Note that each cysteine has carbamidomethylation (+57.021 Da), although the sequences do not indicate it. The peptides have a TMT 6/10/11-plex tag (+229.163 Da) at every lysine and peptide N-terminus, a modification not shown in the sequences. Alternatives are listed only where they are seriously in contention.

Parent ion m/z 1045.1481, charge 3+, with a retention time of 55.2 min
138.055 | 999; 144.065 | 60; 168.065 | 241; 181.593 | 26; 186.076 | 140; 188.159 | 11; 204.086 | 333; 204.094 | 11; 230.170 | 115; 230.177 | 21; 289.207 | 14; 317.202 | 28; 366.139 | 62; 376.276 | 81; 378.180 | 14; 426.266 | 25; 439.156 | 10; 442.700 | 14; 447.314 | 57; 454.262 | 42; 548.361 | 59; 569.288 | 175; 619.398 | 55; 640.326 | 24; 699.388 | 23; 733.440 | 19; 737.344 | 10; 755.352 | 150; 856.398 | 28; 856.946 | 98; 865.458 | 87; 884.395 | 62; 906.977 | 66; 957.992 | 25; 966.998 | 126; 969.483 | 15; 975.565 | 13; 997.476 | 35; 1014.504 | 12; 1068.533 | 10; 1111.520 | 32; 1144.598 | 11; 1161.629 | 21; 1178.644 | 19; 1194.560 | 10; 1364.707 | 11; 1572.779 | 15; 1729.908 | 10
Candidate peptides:
1. SHDADELNATAK with an N-glycan of about 1404 Da, composition not settled (confidence 0.90)
Peak identities: ox HexNAc fragment = 138.055, ox HexNAc fragment = 144.065, ox HexNAc-2H2O = 168.065, ox HexNAc-H2O = 186.076, ox HexNAc = 204.086, whole tag = 230.170, a1 = 289.207, b1 = 317.202, ox HexHexNAc = 366.139, y1 = 376.276, b5(2+) = 378.180, a2 = 426.266, internal HDAD = 439.156, b6(2+) = 442.700, y2 = 447.314, b2 = 454.262, y3 = 548.361, b3 = 569.288, y4 = 619.398, b4 = 640.326, y5 = 733.440, b5-18 = 737.344, b5 = 755.352, a6 = 856.398, Y0(2+) = 865.458, b6 = 884.395, Y1(2+) = 966.998, a7 = 969.483, y7 = 975.565, b7 = 997.476, Y2(2+) = 1068.533, b8 = 1111.520, y9-17 = 1144.598, y9 = 1161.629, Y0 = 1729.908

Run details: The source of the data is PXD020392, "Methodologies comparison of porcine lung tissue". Species: Sus scrofa domesticus. Experimental condition: material: lung tissue; tmt mix: control and hydrogen sulfide inhalation lung samples; fraction: fraction 4. Enzyme used for proteolysis: trypsin. Run on Orbitrap Fusion Lumos, fragmented with HCD.